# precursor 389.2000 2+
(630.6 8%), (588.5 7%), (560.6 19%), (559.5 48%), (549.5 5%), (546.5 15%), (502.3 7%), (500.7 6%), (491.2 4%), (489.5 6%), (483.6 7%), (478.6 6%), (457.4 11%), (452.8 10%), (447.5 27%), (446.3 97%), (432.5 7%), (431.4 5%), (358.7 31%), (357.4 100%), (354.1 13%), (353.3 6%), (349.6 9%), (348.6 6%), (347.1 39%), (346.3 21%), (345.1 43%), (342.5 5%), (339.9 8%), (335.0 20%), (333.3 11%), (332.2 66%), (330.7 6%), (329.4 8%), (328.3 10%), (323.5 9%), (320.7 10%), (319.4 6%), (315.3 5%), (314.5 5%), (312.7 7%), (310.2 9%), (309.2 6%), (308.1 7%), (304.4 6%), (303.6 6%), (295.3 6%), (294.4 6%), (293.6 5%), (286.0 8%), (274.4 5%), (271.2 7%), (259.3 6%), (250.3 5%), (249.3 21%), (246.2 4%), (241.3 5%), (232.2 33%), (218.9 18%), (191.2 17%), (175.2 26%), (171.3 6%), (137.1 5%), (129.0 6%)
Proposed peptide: M(+15.99)AIVDGR [very likely, 90%]; alternatively M(+15.99)ALVDGR [long shot, 10%]
The I/L forms fit the peaks equally well.
Chemical formula: C31H56N10O11S
Bonds covered: 6 of 6
Measured neutral mass: 776.385 Da
Peak annotations, assuming the first: y1 175.2; a2 191.2; y2 232.2; a3 304.4; b3 332.2; y3 347.1; b4 431.4; y4 446.3; y4 isotope 447.5; b5 546.5; y5 559.5; y5 isotope 560.6; y6 630.6

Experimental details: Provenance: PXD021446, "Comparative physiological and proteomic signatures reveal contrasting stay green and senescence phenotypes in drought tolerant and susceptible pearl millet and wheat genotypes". Species listed for the study: Triticum aestivum and [Pennisetum] glaucum subsp. monodii. Recorded for this sample: extract: total protein, SDS-PAGE pre-fractionated, in-gel tryptic digest. Proteolytic enzyme: trypsin. The peptide ions were fragmented by CID; the mass spectrometer was LTQ Orbitrap Elite. Fragment m/z values are accurate only to about 0.5.